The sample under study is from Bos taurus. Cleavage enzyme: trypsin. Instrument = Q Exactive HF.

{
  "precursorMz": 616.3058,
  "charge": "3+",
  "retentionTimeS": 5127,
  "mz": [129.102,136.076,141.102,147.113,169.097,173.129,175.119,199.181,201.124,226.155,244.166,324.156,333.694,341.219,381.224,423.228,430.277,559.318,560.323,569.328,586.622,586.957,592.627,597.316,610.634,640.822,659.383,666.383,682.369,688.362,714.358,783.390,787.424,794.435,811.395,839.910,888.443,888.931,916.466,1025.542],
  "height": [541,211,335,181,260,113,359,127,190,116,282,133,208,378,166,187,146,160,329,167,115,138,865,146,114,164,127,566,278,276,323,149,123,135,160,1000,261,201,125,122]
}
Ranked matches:
#1 APGGHFTLQEVEEALAR, carrying a sodium ion in place of a proton (+21.982 Da) at an undetermined site | 0.90
Protein match: Alanine--glyoxylate aminotransferase (AGXT, A7MBF1) | Protein positions: 151-167 | Measured neutral mass: 1845.896 Da
Fragment annotation: a2 = 141.102; b2 = 169.097; y1 = 175.119; y4 = 430.277; y5 = 559.318; y16 3+ = 592.627; parent-NH3 3+ = 610.634; y11 2+ = 640.822; y6 = 688.362; y12 2+ = 714.358; y7 = 787.424; y14 2+ = 811.395; y15 2+ = 839.910; y16 2+ = 888.443